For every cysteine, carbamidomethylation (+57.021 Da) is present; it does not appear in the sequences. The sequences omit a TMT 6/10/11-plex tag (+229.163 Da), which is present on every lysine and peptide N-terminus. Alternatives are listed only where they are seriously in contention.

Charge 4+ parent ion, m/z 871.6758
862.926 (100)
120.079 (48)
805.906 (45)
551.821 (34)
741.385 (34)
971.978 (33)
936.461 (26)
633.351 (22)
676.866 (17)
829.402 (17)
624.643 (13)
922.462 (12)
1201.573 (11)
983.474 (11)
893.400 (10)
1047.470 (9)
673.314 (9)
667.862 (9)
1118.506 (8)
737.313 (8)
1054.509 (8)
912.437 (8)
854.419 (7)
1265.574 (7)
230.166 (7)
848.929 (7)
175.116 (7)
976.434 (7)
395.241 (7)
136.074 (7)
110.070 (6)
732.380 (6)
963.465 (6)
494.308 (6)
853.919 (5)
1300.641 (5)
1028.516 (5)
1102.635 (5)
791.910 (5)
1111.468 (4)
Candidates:
  SKDVVDYSEENFAIVFAAM(+15.99)GVNM(+15.99)ETAR (very high)
Chemical formula: C146[13C]8H241N35[15N]2O50S2
Share of listed intensity explained: 86%
Species: Mus musculus
Observed mass: 3482.674 Da
Marked peaks: imm(F) (120.079), imm(Y) (136.074), y1 (175.116), tag ion (230.166), b3++ (395.241), b5++ (494.308), b6++ (551.821), b7++ (633.351), b8-H2O++ (667.862), y6-CH4SO (673.314), b8++ (676.866), b9-H2O++ (732.380), y6 (737.313), b9++ (741.385), b10++ (805.906), y8-CH4SO (829.402), b11-H2O++ (853.919), b11-NH3++ (854.419), b11++ (862.926), y8 (893.400), b12++ (936.461), b13-NH3++ (963.465), b13++ (971.978), y9-CH4SO (976.434), b14++ (1028.516), y10-CH4SO (1047.470), b6 (1102.635), y10 (1111.468), y11-CH4SO (1118.506), y12-CH4SO (1265.574)

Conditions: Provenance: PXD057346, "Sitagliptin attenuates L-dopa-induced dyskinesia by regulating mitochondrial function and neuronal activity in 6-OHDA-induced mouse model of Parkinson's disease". Derived from Mus musculus. Sample conditions: run type: fraction series; material: striatum; mixed conditions: vehicle + L-dopa and sitagliptin + L-dopa; fraction: fraction 07. Enzyme: trypsin. For these measurements the instrument was Orbitrap Exploris 240 and fragmentation was done by HCD.